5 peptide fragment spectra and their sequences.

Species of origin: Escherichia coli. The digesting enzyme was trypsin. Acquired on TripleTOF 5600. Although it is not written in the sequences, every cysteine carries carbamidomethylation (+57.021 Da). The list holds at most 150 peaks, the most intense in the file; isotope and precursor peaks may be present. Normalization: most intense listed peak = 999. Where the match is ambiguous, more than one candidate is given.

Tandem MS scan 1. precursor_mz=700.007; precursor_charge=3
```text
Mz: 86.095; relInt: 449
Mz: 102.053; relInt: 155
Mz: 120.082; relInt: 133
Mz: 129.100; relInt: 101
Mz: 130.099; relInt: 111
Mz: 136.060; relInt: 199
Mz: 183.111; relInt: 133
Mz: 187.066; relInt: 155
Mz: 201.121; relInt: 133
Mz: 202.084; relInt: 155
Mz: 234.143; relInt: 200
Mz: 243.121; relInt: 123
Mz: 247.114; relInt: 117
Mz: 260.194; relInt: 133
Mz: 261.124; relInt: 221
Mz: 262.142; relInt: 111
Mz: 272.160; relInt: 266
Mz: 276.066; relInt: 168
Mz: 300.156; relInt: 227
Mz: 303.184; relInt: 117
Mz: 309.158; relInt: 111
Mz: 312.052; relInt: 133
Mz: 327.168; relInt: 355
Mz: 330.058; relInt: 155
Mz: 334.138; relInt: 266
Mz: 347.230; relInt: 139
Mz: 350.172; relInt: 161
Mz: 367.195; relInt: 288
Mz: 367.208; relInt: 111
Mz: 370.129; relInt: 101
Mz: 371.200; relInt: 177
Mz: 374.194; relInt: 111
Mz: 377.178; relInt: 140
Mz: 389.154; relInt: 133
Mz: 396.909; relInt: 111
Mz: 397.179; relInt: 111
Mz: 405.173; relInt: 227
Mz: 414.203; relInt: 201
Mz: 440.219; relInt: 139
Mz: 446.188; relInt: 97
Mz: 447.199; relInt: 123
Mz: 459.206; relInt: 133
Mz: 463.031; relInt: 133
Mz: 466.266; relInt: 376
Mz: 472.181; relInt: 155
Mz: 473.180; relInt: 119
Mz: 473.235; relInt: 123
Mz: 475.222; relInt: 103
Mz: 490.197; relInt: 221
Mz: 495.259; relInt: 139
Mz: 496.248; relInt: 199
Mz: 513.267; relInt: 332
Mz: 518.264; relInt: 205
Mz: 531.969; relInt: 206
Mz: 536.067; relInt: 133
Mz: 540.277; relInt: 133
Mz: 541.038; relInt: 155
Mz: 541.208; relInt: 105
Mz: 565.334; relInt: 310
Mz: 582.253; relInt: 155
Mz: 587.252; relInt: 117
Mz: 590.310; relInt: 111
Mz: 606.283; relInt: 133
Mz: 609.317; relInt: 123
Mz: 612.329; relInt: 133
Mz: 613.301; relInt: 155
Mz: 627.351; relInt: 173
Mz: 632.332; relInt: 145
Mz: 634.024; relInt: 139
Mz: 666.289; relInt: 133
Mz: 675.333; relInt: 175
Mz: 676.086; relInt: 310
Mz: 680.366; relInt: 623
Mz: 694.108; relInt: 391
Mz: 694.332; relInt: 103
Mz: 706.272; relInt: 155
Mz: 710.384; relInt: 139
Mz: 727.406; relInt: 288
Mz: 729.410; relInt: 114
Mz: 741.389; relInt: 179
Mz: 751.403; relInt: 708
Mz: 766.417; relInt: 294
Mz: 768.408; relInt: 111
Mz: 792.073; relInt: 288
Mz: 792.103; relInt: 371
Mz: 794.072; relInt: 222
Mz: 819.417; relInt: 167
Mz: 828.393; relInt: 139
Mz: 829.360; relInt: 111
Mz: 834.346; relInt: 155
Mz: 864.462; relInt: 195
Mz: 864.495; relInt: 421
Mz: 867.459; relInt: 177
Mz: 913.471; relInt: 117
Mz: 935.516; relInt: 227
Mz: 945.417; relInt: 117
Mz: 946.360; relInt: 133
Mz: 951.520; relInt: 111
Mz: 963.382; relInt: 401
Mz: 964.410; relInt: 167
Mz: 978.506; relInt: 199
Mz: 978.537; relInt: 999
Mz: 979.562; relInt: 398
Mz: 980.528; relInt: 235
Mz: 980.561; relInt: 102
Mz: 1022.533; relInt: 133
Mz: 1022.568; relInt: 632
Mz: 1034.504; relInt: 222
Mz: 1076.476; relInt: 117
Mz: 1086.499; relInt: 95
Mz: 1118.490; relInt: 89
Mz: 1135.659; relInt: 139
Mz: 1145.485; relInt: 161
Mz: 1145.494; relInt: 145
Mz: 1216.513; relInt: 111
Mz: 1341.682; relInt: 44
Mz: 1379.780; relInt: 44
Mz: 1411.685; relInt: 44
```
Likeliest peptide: CDITSEQELSALADFAISK
P(correct): 99%
Other possibilities: -
Species: Escherichia coli
Residues whose order the peaks leave open: C1-D2, S5-E6, F15-A16, S18-K19
Matched peaks: y2 234.143, y3 347.230, y5 565.334, y6 680.366, y7 751.403, y8 864.495, y9 935.516, y10 1022.568, y11 1135.659, b2 276.066, b3 389.154, b4 490.197, b6 706.272, b7 834.346, b8 963.382, b9 1076.476, y4-NH3++ 201.121, y7-H2O++ 367.195, b4-H2O 472.181, b8-NH3 946.360, b10-H2O 1145.485, b11-H2O 1216.513, parent-NH3+++ 694.332, internal LSA 272.160, internal LAD 300.156, internal TSEQ 446.188, imm L/I 86.095, imm F 120.082

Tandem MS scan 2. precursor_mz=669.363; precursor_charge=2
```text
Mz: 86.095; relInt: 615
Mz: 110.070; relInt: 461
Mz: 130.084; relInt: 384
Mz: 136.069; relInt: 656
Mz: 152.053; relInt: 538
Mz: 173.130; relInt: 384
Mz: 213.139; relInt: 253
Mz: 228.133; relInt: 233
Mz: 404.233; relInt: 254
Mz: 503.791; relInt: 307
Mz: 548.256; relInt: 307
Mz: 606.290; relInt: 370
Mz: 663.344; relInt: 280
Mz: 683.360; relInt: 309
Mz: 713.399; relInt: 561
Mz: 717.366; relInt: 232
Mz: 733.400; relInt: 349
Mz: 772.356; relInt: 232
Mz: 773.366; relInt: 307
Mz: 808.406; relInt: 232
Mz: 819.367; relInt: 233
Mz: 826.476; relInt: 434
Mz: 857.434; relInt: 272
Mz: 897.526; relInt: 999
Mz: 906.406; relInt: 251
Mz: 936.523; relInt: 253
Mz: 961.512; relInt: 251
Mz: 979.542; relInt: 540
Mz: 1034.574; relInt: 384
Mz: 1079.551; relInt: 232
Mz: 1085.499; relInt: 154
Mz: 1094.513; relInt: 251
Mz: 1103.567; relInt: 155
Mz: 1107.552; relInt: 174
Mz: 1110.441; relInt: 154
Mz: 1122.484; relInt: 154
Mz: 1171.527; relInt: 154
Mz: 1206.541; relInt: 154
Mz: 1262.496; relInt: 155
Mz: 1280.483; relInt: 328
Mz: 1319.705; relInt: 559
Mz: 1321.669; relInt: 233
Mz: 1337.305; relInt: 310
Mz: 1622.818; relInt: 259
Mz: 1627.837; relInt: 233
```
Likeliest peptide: QRLDSLLAHLGD
P(correct): 90%
Other possibilities: -
Species: Escherichia coli
Residues whose order the peaks leave open: Q1-L6, L10-D12
Matched peaks: b6 713.399, b7 826.476, b8 897.526, b9 1034.574, imm L/I 86.095, imm H 110.070

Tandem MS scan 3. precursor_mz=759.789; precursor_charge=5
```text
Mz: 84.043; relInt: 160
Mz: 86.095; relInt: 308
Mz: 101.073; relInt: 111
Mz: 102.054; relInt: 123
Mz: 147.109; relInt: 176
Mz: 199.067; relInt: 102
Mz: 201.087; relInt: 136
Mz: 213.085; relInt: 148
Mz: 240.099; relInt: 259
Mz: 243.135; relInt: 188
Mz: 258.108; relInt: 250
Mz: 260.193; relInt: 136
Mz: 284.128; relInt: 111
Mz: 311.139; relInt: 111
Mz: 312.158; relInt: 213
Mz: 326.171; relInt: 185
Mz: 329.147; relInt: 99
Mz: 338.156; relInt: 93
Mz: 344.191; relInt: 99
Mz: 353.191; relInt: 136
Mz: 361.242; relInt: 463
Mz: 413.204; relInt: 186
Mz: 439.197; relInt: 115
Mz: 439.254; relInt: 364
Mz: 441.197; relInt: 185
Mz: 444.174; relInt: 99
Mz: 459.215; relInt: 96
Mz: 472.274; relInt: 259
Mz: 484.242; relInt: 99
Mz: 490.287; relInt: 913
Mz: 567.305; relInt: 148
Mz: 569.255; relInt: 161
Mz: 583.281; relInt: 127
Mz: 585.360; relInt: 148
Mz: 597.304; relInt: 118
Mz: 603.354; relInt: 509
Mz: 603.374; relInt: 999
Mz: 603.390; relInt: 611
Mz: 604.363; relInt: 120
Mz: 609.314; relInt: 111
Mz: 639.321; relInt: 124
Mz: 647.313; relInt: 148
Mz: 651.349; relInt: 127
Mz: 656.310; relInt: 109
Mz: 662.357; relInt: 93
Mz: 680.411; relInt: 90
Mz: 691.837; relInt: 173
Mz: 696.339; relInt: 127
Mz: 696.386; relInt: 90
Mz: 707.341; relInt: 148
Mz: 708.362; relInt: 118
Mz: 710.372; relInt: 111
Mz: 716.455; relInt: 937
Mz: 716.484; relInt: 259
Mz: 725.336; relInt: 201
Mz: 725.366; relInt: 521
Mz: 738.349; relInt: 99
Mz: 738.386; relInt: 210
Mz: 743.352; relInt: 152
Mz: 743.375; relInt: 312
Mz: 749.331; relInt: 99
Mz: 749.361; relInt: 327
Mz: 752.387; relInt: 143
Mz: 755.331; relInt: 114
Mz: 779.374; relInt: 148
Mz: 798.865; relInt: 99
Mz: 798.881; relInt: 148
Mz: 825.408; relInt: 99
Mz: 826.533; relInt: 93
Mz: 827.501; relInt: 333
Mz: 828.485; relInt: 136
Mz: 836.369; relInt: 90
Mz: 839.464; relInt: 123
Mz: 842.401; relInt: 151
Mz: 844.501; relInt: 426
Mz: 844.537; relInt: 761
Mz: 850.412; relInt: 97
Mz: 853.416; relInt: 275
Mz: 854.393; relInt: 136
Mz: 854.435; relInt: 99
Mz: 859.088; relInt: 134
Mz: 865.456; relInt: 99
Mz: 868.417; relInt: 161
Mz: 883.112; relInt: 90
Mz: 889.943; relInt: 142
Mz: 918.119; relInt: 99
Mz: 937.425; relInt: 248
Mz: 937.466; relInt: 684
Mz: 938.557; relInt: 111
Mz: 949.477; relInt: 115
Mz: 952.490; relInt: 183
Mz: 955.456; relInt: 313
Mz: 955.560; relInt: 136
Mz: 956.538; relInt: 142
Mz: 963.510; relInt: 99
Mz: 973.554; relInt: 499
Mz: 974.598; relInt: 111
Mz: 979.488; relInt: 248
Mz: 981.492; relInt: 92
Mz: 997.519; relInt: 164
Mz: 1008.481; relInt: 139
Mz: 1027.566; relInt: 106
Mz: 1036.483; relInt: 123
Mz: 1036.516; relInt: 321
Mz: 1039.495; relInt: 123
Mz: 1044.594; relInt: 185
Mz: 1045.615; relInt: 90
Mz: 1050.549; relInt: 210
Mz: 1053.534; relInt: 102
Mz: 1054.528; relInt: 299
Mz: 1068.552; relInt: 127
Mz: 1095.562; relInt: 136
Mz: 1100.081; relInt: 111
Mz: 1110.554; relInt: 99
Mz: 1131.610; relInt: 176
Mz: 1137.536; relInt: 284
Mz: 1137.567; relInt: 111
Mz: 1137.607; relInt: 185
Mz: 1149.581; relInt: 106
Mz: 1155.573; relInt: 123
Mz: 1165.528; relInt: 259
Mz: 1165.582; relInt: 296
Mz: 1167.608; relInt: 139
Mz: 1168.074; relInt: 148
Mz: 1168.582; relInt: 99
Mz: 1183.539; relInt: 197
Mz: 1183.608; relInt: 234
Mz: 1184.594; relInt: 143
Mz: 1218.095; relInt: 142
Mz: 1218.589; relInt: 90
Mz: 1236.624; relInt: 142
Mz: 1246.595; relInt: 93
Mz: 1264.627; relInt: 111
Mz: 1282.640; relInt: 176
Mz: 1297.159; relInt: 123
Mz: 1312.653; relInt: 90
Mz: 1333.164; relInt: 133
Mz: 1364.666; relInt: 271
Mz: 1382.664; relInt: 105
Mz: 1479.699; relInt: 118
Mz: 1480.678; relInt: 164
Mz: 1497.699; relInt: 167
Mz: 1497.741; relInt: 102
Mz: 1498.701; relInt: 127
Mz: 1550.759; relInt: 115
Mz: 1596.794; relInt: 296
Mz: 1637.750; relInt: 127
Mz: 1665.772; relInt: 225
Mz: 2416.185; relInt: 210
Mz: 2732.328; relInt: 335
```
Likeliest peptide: ESLEQRPDVEQADVSITEAHVTGTASAEQLIETIK
P(correct): 98%
Other possibilities: -
Species: Escherichia coli
Residues whose order the peaks leave open: E1-E4, Q5-R6, P7-D8, I16-T17, E18-T22, T24-A25, I34-K35
Matched peaks: y2 260.193, y3 361.242, y4 490.287, y5 603.374, y6 716.455, y7 844.501, y8 973.554, y9 1044.594, y10 1131.610, y21++ 1100.081, b4 459.215, b6 743.375, b8 955.456, b9 1054.528, b10 1183.539, b11++ 656.310, b12 1382.664, b12++ 691.837, b13 1497.699, b13++ 749.361, b14++ 798.881, b15++ 842.401, b17++ 949.477, b22++ 1218.095, b23++ 1246.595, b30++ 1596.794, y4-H2O 472.274, y5-H2O 585.360, y7-NH3 827.501, y8-H2O 955.560, y8-NH3 956.538, y9-NH3 1027.566, b3-H2O 312.158, b4-H2O 441.197, b5-H2O 569.255, b6-H2O 725.366, b8-H2O 937.425, b9-H2O 1036.516, b10-H2O 1165.528, b10-H2O++ 583.281, b11-H2O++ 647.313, b12-H2O 1364.666, b13-H2O 1479.699, b13-NH3 1480.678, b15-H2O 1665.772, b16-H2O++ 889.943, a1 102.054, a10 1155.573, internal EA 201.087, internal EQ-H2O 240.099, internal LE 243.135, internal EQ 258.108, internal EQA 329.147, internal TEAH 439.197, internal EQAD 444.174, imm L/I 86.095, b22++ isotope 1218.589, b13 isotope 1498.701

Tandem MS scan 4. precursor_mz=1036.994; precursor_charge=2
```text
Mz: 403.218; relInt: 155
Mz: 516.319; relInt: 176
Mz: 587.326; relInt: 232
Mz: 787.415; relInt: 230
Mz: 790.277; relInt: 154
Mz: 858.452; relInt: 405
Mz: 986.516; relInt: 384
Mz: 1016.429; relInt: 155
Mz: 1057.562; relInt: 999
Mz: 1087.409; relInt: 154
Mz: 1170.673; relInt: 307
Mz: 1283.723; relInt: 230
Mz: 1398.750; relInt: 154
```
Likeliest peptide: DDSNGWDLLAQAEAALNNR
P(correct): 90%
Other possibilities: -
Species: Escherichia coli
Residues whose order the peaks leave open: D1-W6, E13-A14, A15-R19
Matched peaks: y5 587.326, y7 787.415, y8 858.452, y9 986.516, y10 1057.562, y12 1283.723, y13 1398.750, b7 790.277, b9 1016.429

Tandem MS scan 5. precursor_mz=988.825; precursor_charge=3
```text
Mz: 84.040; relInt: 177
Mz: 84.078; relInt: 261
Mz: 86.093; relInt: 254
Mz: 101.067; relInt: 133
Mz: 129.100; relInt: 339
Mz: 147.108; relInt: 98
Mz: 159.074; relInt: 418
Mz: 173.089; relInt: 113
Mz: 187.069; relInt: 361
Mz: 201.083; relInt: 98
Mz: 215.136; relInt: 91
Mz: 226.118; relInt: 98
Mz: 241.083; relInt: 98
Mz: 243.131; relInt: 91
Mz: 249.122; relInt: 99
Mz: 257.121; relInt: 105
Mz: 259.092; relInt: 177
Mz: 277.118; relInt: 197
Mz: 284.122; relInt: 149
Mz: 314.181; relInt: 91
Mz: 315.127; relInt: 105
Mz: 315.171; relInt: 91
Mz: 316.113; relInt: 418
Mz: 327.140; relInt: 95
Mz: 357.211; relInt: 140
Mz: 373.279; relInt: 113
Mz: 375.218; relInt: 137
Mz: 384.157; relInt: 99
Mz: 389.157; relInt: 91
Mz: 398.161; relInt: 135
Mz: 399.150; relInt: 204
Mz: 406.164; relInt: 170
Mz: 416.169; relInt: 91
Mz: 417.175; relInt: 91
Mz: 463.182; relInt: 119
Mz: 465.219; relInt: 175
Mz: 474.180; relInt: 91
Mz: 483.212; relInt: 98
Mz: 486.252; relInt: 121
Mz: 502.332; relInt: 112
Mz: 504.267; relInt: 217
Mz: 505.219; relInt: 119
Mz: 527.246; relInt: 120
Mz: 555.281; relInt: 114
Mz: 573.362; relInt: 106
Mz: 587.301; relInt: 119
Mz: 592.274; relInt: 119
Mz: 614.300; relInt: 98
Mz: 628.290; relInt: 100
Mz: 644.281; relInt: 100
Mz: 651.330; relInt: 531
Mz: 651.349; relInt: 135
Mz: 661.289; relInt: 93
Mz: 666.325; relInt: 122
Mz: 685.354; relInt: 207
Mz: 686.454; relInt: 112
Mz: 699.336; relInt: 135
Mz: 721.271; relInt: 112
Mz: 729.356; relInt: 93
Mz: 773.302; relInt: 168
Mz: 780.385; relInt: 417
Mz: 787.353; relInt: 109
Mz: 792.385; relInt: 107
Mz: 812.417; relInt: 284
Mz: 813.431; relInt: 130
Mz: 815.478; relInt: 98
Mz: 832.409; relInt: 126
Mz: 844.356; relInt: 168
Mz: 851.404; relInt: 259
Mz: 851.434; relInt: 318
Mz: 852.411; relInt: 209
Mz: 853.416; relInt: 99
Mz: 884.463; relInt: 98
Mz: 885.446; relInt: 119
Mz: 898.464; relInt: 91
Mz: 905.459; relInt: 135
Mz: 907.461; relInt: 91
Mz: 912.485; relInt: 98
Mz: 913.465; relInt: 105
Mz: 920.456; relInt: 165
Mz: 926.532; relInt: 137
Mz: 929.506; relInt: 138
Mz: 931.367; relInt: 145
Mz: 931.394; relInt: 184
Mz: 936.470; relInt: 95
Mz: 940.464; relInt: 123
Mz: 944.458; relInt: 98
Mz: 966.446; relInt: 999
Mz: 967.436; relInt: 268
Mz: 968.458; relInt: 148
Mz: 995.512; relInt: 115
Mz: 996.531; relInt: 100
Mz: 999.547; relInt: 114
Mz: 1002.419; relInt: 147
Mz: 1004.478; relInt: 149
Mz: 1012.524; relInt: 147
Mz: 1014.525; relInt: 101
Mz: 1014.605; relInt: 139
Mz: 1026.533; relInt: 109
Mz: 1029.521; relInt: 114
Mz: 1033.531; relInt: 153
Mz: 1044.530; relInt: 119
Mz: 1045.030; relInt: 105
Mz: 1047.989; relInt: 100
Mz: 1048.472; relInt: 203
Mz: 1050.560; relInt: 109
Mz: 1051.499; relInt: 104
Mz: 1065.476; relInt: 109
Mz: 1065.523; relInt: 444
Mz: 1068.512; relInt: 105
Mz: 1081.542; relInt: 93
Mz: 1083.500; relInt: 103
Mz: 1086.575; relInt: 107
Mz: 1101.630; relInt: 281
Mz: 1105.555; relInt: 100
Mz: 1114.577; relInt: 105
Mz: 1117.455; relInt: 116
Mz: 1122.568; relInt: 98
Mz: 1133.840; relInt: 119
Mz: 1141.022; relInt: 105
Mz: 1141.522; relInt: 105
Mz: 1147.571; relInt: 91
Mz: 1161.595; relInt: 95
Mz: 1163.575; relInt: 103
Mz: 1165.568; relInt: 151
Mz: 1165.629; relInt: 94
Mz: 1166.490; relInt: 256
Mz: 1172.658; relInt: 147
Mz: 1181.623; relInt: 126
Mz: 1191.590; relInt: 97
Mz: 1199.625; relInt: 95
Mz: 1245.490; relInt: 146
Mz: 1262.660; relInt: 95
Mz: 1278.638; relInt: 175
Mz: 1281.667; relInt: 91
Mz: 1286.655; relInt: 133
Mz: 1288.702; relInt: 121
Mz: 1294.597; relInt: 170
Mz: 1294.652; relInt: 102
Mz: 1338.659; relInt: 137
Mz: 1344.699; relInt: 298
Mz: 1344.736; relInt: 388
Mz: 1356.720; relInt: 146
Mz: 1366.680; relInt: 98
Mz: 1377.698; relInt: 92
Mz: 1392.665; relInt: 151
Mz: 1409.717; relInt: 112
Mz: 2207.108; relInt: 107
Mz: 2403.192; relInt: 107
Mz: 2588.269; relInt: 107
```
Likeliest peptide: S[+79.9663]VNDVKADEQILDIGDASAQELAEILK
P(correct): 90%
Other possibilities: -
Species: Escherichia coli
Residues whose order the peaks leave open: S1-Q10, D13-I14, G15-D16, A19-E21, I25-K27
Matched peaks: y3 373.279, y4 502.332, y5 573.362, y6 686.454, y9 1014.605, y10 1101.630, y11 1172.658, y13 1344.699, b10 1166.490, b12 1392.665, y8-NH3 926.532, b4-H3PO4 398.161, b9-H3PO4 940.464, b10-H3PO4 1068.512, b13-H3PO4 1409.717, b18-NH3++ 967.436, b22-H3PO4++ 1147.571